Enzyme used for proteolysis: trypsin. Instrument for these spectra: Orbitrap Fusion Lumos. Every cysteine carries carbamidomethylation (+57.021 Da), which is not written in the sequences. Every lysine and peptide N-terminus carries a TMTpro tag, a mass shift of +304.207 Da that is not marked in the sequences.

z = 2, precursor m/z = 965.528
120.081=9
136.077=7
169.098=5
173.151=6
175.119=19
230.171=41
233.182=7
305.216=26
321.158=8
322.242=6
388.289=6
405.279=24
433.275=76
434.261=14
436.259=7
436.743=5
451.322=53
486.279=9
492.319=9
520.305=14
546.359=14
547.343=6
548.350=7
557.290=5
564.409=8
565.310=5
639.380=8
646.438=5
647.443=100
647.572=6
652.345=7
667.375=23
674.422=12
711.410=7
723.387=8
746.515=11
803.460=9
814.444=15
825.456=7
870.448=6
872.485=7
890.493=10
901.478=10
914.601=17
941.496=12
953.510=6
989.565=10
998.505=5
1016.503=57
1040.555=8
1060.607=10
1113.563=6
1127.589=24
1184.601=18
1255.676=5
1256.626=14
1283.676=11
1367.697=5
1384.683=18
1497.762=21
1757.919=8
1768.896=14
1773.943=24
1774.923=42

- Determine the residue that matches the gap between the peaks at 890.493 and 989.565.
  The spacing of 99.072 matches valine (V), whose residue mass is 99.068.

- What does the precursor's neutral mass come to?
  1929.041 Da, calculated as (m/z − 1.00728) × 2.

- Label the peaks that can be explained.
  120.081 -> F immonium, 136.077 -> Y immonium, 175.119 -> y1, 305.216 -> tag ion, 321.158 -> y2-NH3, 405.279 -> a1, 433.275 -> b1, 546.359 -> b2, 565.310 -> y4, 652.345 -> y5, 674.422 -> b3, 723.387 -> y6, 803.460 -> b4, 870.448 -> y7, 872.485 -> b5-H2O, 890.493 -> b5, 941.496 -> y8, 989.565 -> b6, 1040.555 -> y9, 1060.607 -> b7, 1127.589 -> y10, 1256.626 -> y11, 1384.683 -> y12, 1497.762 -> y13

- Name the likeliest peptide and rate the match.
  QIQESVAFASQVYR (99%)
Looks chimeric with: QSFFSDPAVPVK [z=2] - 451.322 -> y1, 520.305 -> b2, 647.443 -> y3, 667.375 -> b3, 746.515 -> y4, 814.444 -> b4, 901.478 -> b5, 914.601 -> y6, 1016.503 -> b6, 1113.563 -> b7, 1184.601 -> b8